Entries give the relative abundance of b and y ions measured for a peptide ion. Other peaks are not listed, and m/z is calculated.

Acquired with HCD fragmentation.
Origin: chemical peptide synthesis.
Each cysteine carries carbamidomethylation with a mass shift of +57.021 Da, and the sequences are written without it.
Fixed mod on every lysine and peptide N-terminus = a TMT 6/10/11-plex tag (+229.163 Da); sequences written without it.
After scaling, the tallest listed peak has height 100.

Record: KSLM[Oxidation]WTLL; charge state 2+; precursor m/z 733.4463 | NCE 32
• 132.1019 <1%> <y1>
• 245.1860 <9%> <y2>
• 346.2336 <2%> <y3>
• 467.7934 <31%> <b4(2+)>
• 532.3130 <1%> <y4>
• 560.8331 <35%> <b5(2+)>
• 587.4281 <7%> <b1>
• 611.3569 <100%> <b6(2+)>
• 667.8990 <52%> <b7(2+)>
• 674.4601 <4%> <b2>
• 787.5442 <7%> <b3>
• 934.5796 <5%> <b4>
• 1120.6589 <2%> <b5>
• 1221.7065 <2%> <b6>

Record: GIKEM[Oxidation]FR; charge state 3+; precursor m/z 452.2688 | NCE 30
• 175.1190 <47%> <y1>
• 287.1917 <5%> <b1>
• 322.1874 <11%> <y2>
• 379.2704 <29%> <b3(2+)>
• 400.2757 <8%> <b2>
• 443.7917 <100%> <b4(2+)>
• 469.2228 <8%> <y3>
• 478.2653 <2%> <y5(2+)>
• 517.3094 <43%> <b5(2+)>
• 534.8073 <4%> <y6(2+)>
• 590.8436 <26%> <b6(2+)>

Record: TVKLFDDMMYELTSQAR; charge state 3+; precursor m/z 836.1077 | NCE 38
• 175.1190 <18%> <y1>
• 331.2179 <13%> <b1>
• 374.2146 <3%> <y3>
• 394.2757 <15%> <b3(2+)>
• 430.2863 <10%> <b2>
• 450.8178 <13%> <b4(2+)>
• 461.2467 <8%> <y4>
• 524.3520 <11%> <b5(2+)>
• 562.2944 <11%> <y5>
• 581.8654 <40%> <b6(2+)>
• 639.3789 <100%> <b7(2+)>
• 675.3784 <15%> <y6>
• 704.8992 <32%> <b8(2+)>
• 770.4194 <32%> <b9(2+)>
• 804.4210 <16%> <y7>
• 851.9510 <15%> <b10(2+)>
• 916.4724 <23%> <b11(2+)>
• 967.4843 <19%> <y8>
• 973.0144 <3%> <b12(2+)>
• 1098.5248 <6%> <y9>
• 1166.6021 <5%> <b16(2+)>
• 1229.5653 <16%> <y10>
• 1344.5923 <6%> <y11>

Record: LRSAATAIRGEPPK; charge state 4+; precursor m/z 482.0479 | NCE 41
• 237.1679 <11%> <y2(2+)>
• 250.1813 <25%> <b2(2+)>
• 285.6943 <28%> <y3(2+)>
• 293.6974 <7%> <b3(2+)>
• 329.2159 <4%> <b4(2+)>
• 343.2543 <9%> <b1>
• 364.7345 <4%> <b5(2+)>
• 376.2757 <70%> <y1>
• 390.5821 <16%> <b9(3+)>
• 409.5892 <7%> <b10(3+)>
• 415.2583 <26%> <b6(2+)>
• 423.5890 <4%> <y10(3+)>
• 450.7769 <42%> <b7(2+)>
• 452.6034 <54%> <b11(3+)>
• 456.7769 <2%> <y6(2+)>
• 473.3285 <100%> <y2>
• 484.9543 <23%> <b12(3+)>
• 507.3189 <21%> <b8(2+)>
• 513.3189 <7%> <y7(2+)>
• 517.3052 <4%> <b13(3+)>
• 548.8375 <16%> <y8(2+)>
• 570.3813 <65%> <y3>
• 599.3613 <28%> <y9(2+)>
• 613.8802 <5%> <b10(2+)>
• 634.8798 <19%> <y10(2+)>
• 670.3984 <32%> <y11(2+)>
• 678.4015 <18%> <b11(2+)>
• 713.9144 <11%> <y12(2+)>
• 726.9279 <5%> <b12(2+)>
• 756.4453 <7%> <y5>
• 775.4542 <2%> <b13(2+)>
• 900.5464 <5%> <b7>